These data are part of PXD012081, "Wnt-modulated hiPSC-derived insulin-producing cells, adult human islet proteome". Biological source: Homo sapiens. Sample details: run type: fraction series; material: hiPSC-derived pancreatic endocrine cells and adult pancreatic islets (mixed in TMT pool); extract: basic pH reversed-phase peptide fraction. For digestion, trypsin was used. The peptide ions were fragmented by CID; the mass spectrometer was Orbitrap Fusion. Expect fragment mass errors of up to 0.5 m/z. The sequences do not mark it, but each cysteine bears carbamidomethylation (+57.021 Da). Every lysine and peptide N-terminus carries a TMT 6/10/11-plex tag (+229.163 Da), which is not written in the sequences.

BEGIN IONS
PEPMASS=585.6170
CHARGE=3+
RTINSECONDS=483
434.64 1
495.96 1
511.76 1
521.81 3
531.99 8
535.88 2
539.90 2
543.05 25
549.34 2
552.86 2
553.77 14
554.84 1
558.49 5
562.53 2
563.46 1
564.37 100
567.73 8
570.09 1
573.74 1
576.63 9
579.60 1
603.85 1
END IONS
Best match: ESM[Oxidation]QM[Oxidation]QVEAERR
Estimated confidence: 60%
Competing matches: another sequence or form, probability 40%
Neutral mass: 1753.829 Da
Peak annotations: -